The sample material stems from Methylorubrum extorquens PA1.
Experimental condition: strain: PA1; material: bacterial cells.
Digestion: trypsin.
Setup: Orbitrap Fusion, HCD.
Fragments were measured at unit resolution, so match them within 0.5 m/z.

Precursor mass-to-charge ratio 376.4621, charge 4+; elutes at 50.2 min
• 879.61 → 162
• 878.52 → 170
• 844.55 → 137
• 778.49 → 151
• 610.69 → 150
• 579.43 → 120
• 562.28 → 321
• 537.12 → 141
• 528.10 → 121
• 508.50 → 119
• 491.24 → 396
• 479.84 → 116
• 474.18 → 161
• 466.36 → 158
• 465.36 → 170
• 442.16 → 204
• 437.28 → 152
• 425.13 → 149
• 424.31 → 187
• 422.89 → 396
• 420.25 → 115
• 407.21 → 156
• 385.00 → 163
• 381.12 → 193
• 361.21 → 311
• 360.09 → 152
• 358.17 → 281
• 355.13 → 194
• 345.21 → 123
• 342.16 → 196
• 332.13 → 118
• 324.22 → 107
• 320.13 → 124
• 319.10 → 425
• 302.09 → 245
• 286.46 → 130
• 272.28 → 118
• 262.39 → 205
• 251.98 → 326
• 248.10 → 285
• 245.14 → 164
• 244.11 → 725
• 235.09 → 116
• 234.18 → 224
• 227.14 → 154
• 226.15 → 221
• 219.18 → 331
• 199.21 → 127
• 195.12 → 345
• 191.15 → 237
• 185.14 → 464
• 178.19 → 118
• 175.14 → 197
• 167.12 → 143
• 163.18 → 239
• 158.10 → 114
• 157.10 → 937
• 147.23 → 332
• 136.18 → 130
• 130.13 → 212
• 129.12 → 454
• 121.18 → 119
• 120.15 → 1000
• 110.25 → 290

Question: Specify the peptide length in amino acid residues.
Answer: It has 13 residues.

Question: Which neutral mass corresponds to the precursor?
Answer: 1501.819 Da, the result of (m/z minus 1.00728) times 4.

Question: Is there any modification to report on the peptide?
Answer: No, there is none to report.

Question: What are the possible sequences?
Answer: ALVFGHWLHPTPK, almost certain

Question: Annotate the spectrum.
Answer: 120.15 immonium F, 129.12 y1-H2O, 147.23 y1, 157.10 a2, 167.12 b2-H2O, 185.14 b2, 244.11 y2, 345.21 y3, 442.16 y4, 508.50 y8^2, 537.12 y9^2, 579.43 y5, 610.69 y10^2, 878.52 y7

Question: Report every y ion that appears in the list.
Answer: y1, y2, y3, y4, y5, y7, y8, y9 and y10.

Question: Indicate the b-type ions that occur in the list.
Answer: b2.